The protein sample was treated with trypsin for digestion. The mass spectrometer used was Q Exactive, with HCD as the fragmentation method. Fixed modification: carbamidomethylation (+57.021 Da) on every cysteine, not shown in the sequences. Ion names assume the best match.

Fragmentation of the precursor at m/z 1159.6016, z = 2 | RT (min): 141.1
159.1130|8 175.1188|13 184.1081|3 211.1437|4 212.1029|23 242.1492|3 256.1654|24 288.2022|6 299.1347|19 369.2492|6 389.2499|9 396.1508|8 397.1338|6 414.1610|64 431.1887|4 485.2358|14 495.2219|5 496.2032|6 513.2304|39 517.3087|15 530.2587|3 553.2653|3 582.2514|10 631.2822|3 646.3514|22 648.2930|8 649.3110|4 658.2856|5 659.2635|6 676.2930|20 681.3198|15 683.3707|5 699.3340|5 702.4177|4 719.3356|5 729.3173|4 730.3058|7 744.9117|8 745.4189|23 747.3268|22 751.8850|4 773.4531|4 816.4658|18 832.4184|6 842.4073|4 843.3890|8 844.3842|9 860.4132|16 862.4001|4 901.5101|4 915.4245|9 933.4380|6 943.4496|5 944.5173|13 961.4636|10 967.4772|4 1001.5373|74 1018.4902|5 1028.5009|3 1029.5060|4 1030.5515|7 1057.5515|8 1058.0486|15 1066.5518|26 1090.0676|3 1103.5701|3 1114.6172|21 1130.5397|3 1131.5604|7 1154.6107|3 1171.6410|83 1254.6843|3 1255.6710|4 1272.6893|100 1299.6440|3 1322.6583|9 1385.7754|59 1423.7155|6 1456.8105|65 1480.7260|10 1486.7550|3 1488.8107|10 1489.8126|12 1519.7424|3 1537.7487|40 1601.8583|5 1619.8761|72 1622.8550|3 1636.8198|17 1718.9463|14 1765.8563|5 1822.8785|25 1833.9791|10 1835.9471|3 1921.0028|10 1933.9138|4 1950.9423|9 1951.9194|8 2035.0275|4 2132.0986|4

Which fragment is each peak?
y(1)+ +R: 175.12
y(2)+ +L: 288.20
y(3)+ +T: 389.25
y(4)+ +Q: 517.31
y(5)+ +E: 646.35
y(6)+ +V: 745.42
y(7)+ +A: 816.47
y(8)+ +Q: 944.52
y(9)+ +G: 1001.54
y(10)+ +L: 1114.62
y(11)+ +G: 1171.64
y(12)+ +T: 1272.69
y(13)+ +L: 1385.78
y(14)+ +A: 1456.81
y(15)+ +Y: 1619.88
y(16)+ +V: 1718.95
y(17)+ +D: 1833.98
y(18)+ +S: 1921.00
y(19)+ +N: 2035.03
y(20)+ +P: 2132.10
y(20)++: 1066.55
b(5)+: 485.24
b(7)+ +DV: 699.33
b(8)+ +Y: 862.40
b(9)+ +A: 933.44
y(11)-NH3+: 1154.61
y(12)-H2O+: 1254.68
y(12)-NH3+: 1255.67
y(15)-H2O+: 1601.86
y(20)-H2O++: 1057.55
y(20)-NH3++: 1058.05
b(6)-H2O+: 582.25
b(7)-H2O+: 681.32
b(8)-H2O+: 844.38
b(9)-H2O+: 915.42
b(10)-H2O+: 1028.50
b(11)-NH3+: 1130.54
a(2)+: 159.11
a(3)+: 256.17
int PN-CO: 184.11
int PN: 212.10
int PNS: 299.13
int PNSD: 414.16
int PNSDV: 513.23
int PNSDVY: 676.29
b(10)-H2O+ iso1: 1029.51

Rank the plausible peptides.
1. SVPNSDVYALTGLGQAVEQTLR [confident]